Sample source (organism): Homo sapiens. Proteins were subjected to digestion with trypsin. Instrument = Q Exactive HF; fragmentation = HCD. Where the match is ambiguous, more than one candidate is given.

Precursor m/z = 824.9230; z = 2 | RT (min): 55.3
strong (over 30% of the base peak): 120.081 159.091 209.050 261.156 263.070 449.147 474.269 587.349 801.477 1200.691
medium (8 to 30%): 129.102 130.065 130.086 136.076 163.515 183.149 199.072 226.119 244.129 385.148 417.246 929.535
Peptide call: M(+15.99)DWGTLQTILGGVNK
Conf.: very strong, 99%
Formula: C72H117N19O23S
Precursor error: +1.5 ppm
Cleavages seen: 8 of 14
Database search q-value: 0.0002
Measured neutral mass: 1647.831 Da
Order taken from the database: M1-D2, G4-L6, T8-I9, G12-V13, N14-K15
Peak assignments: y2 at 261.16 | y4 at 417.25 | y5 at 474.27 | y6 at 587.35 | y8 at 801.48 | y9 at 929.54 | y12 at 1200.69 | b2 at 263.07 | b3 at 449.15 | y1-H2O at 129.10 | y1-NH3 at 130.09 | y2-NH3 at 244.13 | b2-CH4SO at 199.07 | b3-CH4SO at 385.15 | Imm-W at 159.09